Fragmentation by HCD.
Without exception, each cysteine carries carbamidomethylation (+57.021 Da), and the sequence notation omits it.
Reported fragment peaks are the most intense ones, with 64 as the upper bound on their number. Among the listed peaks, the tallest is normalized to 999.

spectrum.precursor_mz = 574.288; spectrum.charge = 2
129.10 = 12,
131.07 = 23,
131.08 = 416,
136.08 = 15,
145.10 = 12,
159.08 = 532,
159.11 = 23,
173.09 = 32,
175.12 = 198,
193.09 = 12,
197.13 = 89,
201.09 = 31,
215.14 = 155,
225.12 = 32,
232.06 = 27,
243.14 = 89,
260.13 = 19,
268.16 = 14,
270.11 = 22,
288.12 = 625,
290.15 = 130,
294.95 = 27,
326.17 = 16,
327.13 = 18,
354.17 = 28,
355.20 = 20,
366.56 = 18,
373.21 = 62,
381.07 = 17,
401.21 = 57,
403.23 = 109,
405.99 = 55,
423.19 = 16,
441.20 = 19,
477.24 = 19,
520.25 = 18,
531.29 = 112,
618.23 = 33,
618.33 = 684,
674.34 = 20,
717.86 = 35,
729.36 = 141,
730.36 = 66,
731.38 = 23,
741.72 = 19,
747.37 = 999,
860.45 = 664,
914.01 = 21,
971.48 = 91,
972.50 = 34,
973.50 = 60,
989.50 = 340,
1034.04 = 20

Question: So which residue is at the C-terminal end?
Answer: The residue is arginine (R).

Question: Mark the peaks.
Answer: 131.08 = a2, 159.08 = b2, 173.09 = int(AE-CO), 175.12 = y1, 201.09 = int(AE), 215.14 = int(EI-CO), 225.12 = int(EI-H2O), 243.14 = int(EI), 260.13 = a3, 270.11 = b3-H2O, 288.12 = b3, 290.15 = y2, 401.21 = b4, 403.23 = y3, 531.29 = y4, 618.33 = y5, 729.36 = y6-H2O, 747.37 = y6, 860.45 = y7, 971.48 = y8-H2O, 989.50 = y8

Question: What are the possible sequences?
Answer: SAEIESQIDR
Confidence: very high, 99%

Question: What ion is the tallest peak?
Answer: m/z 747.37 corresponds to y6, i.e. the last 6 residues (ESQIDR), charge 1+.

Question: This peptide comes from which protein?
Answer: Suppressor of IKBKE 1 (SIKE1, Q9BRV8), residues 135 to 144.

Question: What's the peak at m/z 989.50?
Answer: At m/z 989.50 the ion is y8, which denotes the last 8 residues (EIESQIDR), charge 1+.

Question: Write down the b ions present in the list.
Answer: b2, b3 and b4.